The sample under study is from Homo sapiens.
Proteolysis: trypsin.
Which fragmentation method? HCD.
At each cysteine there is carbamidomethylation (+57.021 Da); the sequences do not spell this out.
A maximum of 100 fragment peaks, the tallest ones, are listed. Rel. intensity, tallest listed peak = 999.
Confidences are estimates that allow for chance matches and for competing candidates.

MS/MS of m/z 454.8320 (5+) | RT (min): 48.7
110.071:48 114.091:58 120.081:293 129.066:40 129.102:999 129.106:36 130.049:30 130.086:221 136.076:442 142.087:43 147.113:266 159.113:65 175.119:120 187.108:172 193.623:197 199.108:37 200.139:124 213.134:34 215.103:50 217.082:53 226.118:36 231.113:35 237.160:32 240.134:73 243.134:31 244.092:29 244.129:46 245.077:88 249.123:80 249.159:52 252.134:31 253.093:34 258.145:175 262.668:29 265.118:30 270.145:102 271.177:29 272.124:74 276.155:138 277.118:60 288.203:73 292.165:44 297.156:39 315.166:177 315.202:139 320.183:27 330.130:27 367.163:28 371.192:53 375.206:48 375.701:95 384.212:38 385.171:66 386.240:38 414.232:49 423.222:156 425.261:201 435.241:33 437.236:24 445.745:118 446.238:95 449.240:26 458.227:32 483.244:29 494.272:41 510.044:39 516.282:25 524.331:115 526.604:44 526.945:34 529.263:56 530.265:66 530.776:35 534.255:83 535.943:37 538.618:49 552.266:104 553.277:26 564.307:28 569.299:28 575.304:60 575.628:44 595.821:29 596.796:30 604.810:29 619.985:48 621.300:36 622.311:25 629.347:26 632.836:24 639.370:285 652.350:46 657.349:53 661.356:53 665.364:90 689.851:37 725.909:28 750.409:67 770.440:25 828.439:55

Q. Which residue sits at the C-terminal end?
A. Lysine (K).

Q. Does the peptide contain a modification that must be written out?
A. No modifications to list.

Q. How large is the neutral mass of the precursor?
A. Evaluating 5 × (m/z − 1.00728) gives 2269.124 Da.

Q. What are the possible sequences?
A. AKDVDEYKLKDHYLEFEK (prob. 0.99)

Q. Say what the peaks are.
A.
110.071,immonium H
120.081,immonium F
129.102,y1-H2O+
130.086,y1-NH3+
136.076,immonium Y
147.113,y1+
199.108,b4-NH3++
200.139,b2+
258.145,y2-H2O+
276.155,y2+
297.156,b3-H2O+
315.166,b3+
330.130,internal DVD
386.240,a4+
414.232,b4+
423.222,y3+
458.227,internal KDVD
483.244,y7++
494.272,internal LKDH
529.263,b5+
534.255,y4-H2O+
535.943,b13+++
552.266,y4+
595.821,b10++
604.810,y9++

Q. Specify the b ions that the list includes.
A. b2, b3, b4, b5, b10 and b13.

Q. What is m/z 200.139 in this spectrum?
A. The signal at m/z 200.139 corresponds to b2+, namely the first 2 residues (AK), charge 1+.

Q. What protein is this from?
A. PH and SEC7 domain-containing protein 3 (PSD3, Q9NYI0), residues 961 to 978.